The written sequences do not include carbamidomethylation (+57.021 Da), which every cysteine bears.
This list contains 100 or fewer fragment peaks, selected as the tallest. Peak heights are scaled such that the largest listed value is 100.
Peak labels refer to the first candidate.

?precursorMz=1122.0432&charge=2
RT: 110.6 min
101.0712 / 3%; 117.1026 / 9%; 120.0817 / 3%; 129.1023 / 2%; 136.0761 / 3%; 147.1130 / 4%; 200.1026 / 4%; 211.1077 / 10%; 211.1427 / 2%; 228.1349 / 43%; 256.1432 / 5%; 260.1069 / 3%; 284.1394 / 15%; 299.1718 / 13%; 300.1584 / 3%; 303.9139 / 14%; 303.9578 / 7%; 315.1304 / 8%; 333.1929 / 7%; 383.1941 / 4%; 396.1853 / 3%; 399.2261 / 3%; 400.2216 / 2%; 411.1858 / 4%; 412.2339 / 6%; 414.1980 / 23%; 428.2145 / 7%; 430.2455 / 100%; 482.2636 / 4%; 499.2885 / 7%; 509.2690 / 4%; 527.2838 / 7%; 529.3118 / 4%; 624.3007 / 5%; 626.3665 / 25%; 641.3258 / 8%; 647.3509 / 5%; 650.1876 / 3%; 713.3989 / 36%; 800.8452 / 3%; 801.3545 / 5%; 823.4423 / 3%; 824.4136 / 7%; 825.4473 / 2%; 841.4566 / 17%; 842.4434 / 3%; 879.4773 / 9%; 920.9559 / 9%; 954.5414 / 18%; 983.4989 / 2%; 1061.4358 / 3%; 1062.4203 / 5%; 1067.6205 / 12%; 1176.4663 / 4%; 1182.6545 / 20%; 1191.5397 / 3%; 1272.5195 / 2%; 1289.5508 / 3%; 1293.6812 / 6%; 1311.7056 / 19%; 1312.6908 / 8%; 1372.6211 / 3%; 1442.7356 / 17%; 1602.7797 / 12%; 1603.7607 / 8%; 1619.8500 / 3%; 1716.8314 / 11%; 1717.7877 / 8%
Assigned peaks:
147.1130  y1
333.1929  y2
430.2455  y3
529.3118  y4
626.3665  y5
713.3989  y6
841.4566  y7
954.5414  y8
1067.6205  y9
1182.6545  y10
1311.7056  y11
1442.7356  y12
1602.7797  y13
228.1349  b2
299.1718  b3
414.1980  b4
527.2838  b5
641.3258  b6
801.3545  b7
1061.4358  b9
1176.4663  b10
1289.5508  b11
129.1023  y1-H2O
412.2339  y3-H2O
823.4423  y7-H2O
1293.6812  y11-H2O
647.3509  y11-H2O++
211.1077  b2-NH3
396.1853  b4-H2O
509.2690  b5-H2O
624.3007  b6-NH3
1272.5195  b11-NH3
499.2885  a5
200.1026  internal QA
256.1432  internal PW-CO
284.1394  internal PW
300.1584  internal ADL
315.1304  internal QAD
428.2145  internal QADL
101.0712  Q immonium
Putative IDs: {"VQADLNCMEDLLQSPVPWK": 0.99}
Formula: C98H155N25O31S2
Precursor error: -2.0 ppm
Bonds covered: 17 of 18
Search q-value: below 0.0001
Order not shown by the fragments: V1-Q2

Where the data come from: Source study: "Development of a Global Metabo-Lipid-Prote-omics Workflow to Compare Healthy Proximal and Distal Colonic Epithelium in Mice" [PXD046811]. Sampled organism(s): Mus musculus. Proximal and distal colonic epithelium of healthy wild-type mice were compared using a combined metabolomics, lipidomics and proteomics workflow. Each colon region was sampled from four mice in three biopsies each. The proteomics data are label-free. Recorded for this sample: genotype: wild type; health: healthy. Proteins were subjected to digestion with trypsin. The fragmentation method was HCD, and the measurements were made on Q Exactive HF-X.